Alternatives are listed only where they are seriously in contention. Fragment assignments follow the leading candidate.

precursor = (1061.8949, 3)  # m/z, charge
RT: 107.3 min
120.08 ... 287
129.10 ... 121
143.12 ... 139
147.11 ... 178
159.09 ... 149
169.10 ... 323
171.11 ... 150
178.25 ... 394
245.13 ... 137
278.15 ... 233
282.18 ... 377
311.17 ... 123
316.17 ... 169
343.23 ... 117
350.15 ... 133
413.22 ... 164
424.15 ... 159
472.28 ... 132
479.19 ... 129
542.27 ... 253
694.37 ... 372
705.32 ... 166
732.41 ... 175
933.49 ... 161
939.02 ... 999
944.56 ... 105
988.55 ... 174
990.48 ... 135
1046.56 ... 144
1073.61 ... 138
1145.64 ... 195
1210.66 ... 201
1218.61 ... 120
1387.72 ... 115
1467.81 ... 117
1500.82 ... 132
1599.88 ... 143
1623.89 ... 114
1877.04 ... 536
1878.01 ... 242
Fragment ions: 120.08 immonium F, 129.10 y1-H2O, 143.12 a2, 147.11 y1, 159.09 immonium W, 169.10 internal PA, 171.11 b2, 245.13 internal FP, 278.15 y2, 282.18 internal PAL, 311.17 internal PGVG, 316.17 internal FPA, 350.15 internal YW, 413.22 internal PALM, 424.15 internal MEY, 479.19 internal EYW, 542.27 internal PALME, 705.32 internal PALMEY, 732.41 y7, 939.02 y19 2+, 944.56 y9, 988.55 y20 2+, 1073.61 y10, 1210.66 y11, 1467.81 y14, 1623.89 y16, 1877.04 y19
Match: AVFPALMEYWVPGVGVTGVHELVGNALVMK
Match confidence: 0.90
Mods: none; Calculated mass: 3182.6661 Da; Mass error: -1.0 ppm; Matched intensity: 71%; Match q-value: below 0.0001; Protein match: Putative sulfite reductase-associated electron transfer protein DsrK (Moth_1606, Q2RI27); Residues: 486-515; Measured neutral mass: 3182.663 Da; Order not fixed by the main ion series: A1-V2, F3-W10, P12-V14, G15-V16, T17-V19, L22-V23, G24-V28

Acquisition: The origin of the sample is Moorella thermoacetica ATCC 39073. Conditions of this sample: strain: ATCC 39073. Protease for the digest: trypsin. The fragmentation method was HCD, and the measurements were made on Orbitrap Fusion Lumos.